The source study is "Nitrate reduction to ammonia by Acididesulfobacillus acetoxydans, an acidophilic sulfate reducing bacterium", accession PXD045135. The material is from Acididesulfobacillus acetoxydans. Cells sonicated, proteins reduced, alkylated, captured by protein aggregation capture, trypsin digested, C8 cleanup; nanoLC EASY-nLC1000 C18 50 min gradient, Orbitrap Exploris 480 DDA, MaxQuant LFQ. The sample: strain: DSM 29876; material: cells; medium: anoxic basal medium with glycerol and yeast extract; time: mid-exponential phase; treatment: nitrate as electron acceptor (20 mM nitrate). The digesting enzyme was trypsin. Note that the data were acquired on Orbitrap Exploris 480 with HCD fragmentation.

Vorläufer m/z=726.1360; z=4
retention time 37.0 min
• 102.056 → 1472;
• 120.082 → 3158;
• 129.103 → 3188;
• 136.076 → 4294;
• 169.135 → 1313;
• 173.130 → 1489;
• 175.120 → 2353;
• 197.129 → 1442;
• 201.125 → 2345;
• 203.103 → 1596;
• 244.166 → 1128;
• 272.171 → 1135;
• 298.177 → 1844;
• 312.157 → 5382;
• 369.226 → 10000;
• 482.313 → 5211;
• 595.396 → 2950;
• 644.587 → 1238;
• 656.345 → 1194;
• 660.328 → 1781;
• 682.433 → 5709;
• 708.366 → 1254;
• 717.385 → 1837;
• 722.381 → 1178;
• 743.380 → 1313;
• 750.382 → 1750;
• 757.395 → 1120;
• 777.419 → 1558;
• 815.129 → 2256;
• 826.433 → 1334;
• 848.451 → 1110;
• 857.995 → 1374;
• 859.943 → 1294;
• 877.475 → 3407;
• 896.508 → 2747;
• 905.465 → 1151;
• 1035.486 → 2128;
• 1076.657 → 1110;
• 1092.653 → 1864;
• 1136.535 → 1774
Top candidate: TTLATWTPKGPEFSYEPVDVSLIPPR [probable, 90%]
Modified residues: none | Molecular formula: C135H205N31O40 | Calculated monoisotopic mass: 2900.4960 Da | Mass error: +6.5 ppm | Explained intensity: 67% | Protein match: succinate dehydrogenase (DEACI_2530, A0A8S0X5Q6) | Position in protein: 545-570 | Taxon: Acididesulfobacillus acetoxydans
Assigned peaks: 102.056 (immonium E); 120.082 (immonium F); 136.076 (immonium Y); 169.135 (int(PV-CO)); 173.130 (int(SL-CO)); 175.120 (y1); 197.129 (int(PV)); 201.125 (int(SL)); 203.103 (b2); 272.171 (y2); 298.177 (b3-H2O); 312.157 (int(PVD)); 369.226 (y3); 482.313 (y4); 595.396 (y5); 656.345 (b6-H2O); 682.433 (y6); 743.380 (y20(3+)); 750.382 (b14-H2O(2+)); 757.395 (b7-H2O); 896.508 (y8); 1092.653 (y10)